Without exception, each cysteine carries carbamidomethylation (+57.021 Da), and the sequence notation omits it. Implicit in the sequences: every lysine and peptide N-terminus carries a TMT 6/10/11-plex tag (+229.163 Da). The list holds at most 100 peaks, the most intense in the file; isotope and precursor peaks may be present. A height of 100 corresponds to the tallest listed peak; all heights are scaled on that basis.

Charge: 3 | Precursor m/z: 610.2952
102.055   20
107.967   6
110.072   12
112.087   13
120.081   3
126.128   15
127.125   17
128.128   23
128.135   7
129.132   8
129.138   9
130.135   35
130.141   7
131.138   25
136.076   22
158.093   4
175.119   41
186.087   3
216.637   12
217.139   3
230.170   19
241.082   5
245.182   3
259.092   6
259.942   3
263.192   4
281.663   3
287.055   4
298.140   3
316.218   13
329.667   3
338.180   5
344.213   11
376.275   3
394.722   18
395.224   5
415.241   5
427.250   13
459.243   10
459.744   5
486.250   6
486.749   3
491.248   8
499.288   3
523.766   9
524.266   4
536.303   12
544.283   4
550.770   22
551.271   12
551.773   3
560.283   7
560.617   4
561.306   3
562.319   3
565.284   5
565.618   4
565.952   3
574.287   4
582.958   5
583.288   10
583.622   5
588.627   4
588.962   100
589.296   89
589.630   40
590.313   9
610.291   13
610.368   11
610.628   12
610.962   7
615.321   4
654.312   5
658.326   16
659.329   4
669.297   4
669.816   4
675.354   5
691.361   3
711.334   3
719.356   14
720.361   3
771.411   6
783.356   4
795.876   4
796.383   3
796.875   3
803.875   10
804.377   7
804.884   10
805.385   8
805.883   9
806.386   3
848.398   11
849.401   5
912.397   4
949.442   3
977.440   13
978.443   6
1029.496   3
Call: NM(ox)YEEEINETRR (0.99)
Mods: oxidation on M2 | Formula: C72[13C]4H122N21[15N]O28S | Theoretical neutral mass: 1827.8624 Da | Precursor mass error: +0.7 ppm | Share of listed intensity explained: 75% | Bond coverage: 10 of 11 | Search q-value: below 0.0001 | Precursor neutral mass: 1827.864 Da
Fragment matches:
175.119,y1
216.637,y3 2+
561.306,y4
675.354,y5
338.180,y5 2+
394.722,y6 2+
459.243,y7 2+
523.766,y8 2+
669.816,y10 2+
344.213,b1
491.248,b2
654.312,b3
783.356,b4
912.397,b5
158.093,y1-NH3
415.241,y3-NH3
544.283,y4-NH3
658.326,y5-NH3
329.667,y5-NH3 2+
771.411,y6-NH3
1029.496,y8-NH3
427.250,b2-CH4SO
590.313,b3-CH4SO
719.356,b4-CH4SO
848.398,b5-CH4SO
977.440,b6-CH4SO
316.218,a1
588.962,p-CH4SO 3+
610.291,p 3+
102.055,immonium E
112.087,immonium R-NH3
136.076,immonium Y
230.170,whole tag
126.128,reporter
127.125,reporter
128.128,reporter
128.135,reporter
129.132,reporter
129.138,reporter
130.135,reporter
130.141,reporter
131.138,reporter
217.139,y3 2+ M+1
395.224,y6 2+ M+1
459.744,y7 2+ M+1
524.266,y8 2+ M+1
589.296,p-CH4SO 3+ M+1
589.630,p-CH4SO 3+ M+2
610.628,p 3+ M+1
610.962,p 3+ M+2
659.329,y5-NH3 M+1
720.361,b4-CH4SO M+1
849.401,b5-CH4SO M+1
978.443,b6-CH4SO M+1

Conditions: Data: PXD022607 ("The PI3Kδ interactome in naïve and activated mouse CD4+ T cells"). The analysed material came from Mus musculus. Conditions of this sample: material: CD4+ T cell blasts; extract: streptavidin affinity purification; mixed: p110δ-AviTag vs control pull-down, unstimulated vs TCR-stimulated. Digest: trypsin. The peptide ions were fragmented by HCD; the mass spectrometer was Q Exactive Plus.